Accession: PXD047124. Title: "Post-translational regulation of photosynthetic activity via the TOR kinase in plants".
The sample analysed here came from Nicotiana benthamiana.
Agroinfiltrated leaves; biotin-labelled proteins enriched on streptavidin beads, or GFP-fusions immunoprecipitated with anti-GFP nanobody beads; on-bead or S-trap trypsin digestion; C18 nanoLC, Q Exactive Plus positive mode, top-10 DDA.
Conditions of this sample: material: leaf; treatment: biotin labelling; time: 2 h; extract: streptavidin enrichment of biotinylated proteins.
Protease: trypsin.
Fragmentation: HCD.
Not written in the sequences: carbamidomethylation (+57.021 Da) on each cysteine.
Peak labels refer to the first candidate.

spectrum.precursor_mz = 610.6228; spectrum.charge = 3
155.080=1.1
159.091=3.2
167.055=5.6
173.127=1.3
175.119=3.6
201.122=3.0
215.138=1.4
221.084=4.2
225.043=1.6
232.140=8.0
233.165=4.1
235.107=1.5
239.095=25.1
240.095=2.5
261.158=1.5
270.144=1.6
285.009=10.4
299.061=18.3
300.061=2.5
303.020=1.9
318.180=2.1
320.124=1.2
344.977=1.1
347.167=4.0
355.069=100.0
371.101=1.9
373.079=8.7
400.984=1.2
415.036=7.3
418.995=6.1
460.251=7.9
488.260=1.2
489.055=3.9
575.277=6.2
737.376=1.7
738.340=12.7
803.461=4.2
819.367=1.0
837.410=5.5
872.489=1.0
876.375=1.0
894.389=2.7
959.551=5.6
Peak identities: 175.119 y1 +R; 232.140 y2 +G; 347.167 y3 +N[Deamidated]; 460.251 y4 +I; 738.340 y6 +YD; 837.410 y7 +V; 894.389 b9; 270.144 b3-H2O; 876.375 b9-H2O
Best candidate: SSLSAEGFDVVYDIN[Deamidated]GR (almost certain)
PTMs: deamidation on N15
Theoretical neutral mass: 1828.8479 Da
Matched intensity: 16%
Observed mass: 1828.847 Da